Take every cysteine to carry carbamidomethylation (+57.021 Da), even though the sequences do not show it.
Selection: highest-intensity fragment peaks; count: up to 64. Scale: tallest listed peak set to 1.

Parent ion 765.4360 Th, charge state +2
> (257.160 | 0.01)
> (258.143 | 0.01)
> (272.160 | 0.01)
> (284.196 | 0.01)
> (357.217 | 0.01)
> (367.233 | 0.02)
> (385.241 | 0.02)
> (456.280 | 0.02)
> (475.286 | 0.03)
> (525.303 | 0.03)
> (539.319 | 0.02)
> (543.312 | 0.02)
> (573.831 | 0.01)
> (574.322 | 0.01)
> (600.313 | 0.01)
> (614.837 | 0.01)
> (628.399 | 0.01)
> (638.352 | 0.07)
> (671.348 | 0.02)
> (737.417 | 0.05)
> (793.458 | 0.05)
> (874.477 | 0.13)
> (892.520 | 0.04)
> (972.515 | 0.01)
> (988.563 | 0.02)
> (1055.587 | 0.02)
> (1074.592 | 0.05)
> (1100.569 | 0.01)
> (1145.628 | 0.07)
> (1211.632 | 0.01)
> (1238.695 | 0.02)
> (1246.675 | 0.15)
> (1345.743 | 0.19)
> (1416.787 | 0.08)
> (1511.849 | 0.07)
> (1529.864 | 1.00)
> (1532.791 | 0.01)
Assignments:
257.16 y2-H2O+
258.14 y2-NH3+
272.16 int. AVT
284.20 b3+
367.23 b4-H2O+
385.24 b4+
456.28 b5+
475.29 y4+
525.30 b6-H2O+
543.31 b6+
614.84 y11-H2O++
638.35 y5+
737.42 y6+
793.46 b8+
874.48 y7+
892.52 b9+
1055.59 b10+
1074.59 y9+
1145.63 y10+
1246.68 y11+
1345.74 y12+
1416.79 y13+
1529.86 precursor+
Peptide call: LAVTASIHVYSIQK - very strong, 99%
PTMs: none
Chemical formula: C70H116N18O20
Calculated mass: 1528.8613 Da
Mass error: -2.5 ppm
Share of listed intensity explained: 89%
Cleavages seen: 10 of 13
Protein match: DNA polymerase delta subunit 3 (Pold3, Q9EQ28)
Species: Mus musculus
Measured neutral mass: 1528.857 Da
Order taken from the database: S11-K14

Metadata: The sample is from Mus musculus. Sample conditions: treatment: proximity-dependent biotinylation of Lima1 interactors; extract: anti-biotin antibody enrichment of biotinylated peptides. Digestion was done with trypsin. MS instrument: timsTOF Pro. The software merged each recognised isotope cluster into one peak at charge 1.